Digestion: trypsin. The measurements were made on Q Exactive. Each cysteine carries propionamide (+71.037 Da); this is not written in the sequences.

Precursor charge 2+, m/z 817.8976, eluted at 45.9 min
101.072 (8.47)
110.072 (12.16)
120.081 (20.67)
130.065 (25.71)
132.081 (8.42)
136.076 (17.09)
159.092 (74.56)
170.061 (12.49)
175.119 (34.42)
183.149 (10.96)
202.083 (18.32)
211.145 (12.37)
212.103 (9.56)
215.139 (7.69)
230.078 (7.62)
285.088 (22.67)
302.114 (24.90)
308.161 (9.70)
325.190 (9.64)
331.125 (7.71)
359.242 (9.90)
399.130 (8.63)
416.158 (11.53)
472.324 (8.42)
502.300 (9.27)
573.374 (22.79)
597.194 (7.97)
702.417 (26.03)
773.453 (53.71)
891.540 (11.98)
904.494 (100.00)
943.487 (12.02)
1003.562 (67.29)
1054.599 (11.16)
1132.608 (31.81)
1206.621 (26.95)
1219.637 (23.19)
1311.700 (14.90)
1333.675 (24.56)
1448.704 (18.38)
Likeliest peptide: WDNSEVMAETLALR
Reliability: 0.99
Chemical formula: C70H111N19O24S | Error: +2.2 ppm | Intensity explained: 68% | Cleavages seen: 12 of 13 | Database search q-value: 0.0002 | Neutral mass: 1633.781 Da
Peak assignments:
101.072 (8.47) (?)
110.072 (12.16) (?)
120.081 (20.67) (?)
130.065 (25.71) (?)
132.081 (8.42) (?)
136.076 (17.09) (?)
159.092 (74.56) (W immonium)
170.061 (12.49) (?)
175.119 (34.42) (y1)
183.149 (10.96) (?)
202.083 (18.32) (int(NS))
211.145 (12.37) (?)
212.103 (9.56) (?)
215.139 (7.69) (int(TL))
230.078 (7.62) (int(DN))
285.088 (22.67) (?)
302.114 (24.90) (b2)
308.161 (9.70) (?)
325.190 (9.64) (?)
331.125 (7.71) (int(NSE))
359.242 (9.90) (y3)
399.130 (8.63) (b3-NH3)
416.158 (11.53) (b3)
472.324 (8.42) (y4)
502.300 (9.27) (?)
573.374 (22.79) (y5)
597.194 (7.97) (?)
702.417 (26.03) (y6)
773.453 (53.71) (y7)
891.540 (11.98) (?)
904.494 (100.00) (y8)
943.487 (12.02) (?)
1003.562 (67.29) (y9)
1054.599 (11.16) (?)
1132.608 (31.81) (y10)
1206.621 (26.95) (?)
1219.637 (23.19) (y11)
1311.700 (14.90) (?)
1333.675 (24.56) (y12)
1448.704 (18.38) (y13)